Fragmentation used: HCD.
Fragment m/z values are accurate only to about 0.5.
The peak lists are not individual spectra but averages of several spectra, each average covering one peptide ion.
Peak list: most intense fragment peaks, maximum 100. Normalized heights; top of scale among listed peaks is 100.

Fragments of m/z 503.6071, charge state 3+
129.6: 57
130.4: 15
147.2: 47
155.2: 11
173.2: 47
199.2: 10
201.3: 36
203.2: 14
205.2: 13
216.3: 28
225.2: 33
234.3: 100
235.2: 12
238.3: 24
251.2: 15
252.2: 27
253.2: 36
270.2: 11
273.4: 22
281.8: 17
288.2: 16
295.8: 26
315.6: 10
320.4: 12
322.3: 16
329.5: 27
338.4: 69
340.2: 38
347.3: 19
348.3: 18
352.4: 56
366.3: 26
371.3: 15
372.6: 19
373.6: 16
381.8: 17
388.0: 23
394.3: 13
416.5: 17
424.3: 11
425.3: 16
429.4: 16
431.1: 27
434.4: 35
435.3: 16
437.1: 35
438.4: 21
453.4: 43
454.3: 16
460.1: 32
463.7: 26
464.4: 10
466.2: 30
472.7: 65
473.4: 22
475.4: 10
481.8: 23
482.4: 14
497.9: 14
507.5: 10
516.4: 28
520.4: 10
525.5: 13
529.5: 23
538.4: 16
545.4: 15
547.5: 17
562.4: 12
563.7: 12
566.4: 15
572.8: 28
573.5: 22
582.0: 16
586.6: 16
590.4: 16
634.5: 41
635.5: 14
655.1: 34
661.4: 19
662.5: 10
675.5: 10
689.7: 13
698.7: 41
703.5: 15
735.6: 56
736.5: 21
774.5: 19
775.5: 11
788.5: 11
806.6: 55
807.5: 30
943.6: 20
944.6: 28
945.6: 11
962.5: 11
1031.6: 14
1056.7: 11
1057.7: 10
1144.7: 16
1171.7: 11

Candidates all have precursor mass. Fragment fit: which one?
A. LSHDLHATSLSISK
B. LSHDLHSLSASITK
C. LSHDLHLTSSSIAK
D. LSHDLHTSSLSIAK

Candidate A, LSHDLHATSLSISK.

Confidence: 99%
Matched peaks: y1 = 147.2, a2 = 173.2, b2 = 201.3, y2-H2O = 216.3, y2 = 234.3, b3 = 338.4, y3 = 347.3, b6++ = 352.4, b7++ = 388.0, y4 = 434.4, y12+++ = 437.1, b8++ = 438.4, b4 = 453.4, b4 13C = 454.3, y9++ = 472.7, b9++ = 481.8, precursor-H2O+++ = 497.9, b10++ or a5 = 538.4, y5 = 547.5, b5 = 566.4, b11++ = 582.0, y11++ = 586.6, y6 = 634.5, y6 13C = 635.5, y12++ = 655.1, a6 = 675.5, y13++ = 698.7, b6 = 703.5, y7 = 735.6, y7 13C = 736.5, b7 = 774.5, b7 13C = 775.5, y8 = 806.6, y8 13C = 807.5, y9 = 943.6, b9-H2O = 944.6, b9-H2O 13C = 945.6, b9 = 962.5, y10 = 1056.7, b11-H2O = 1144.7, y11 = 1171.7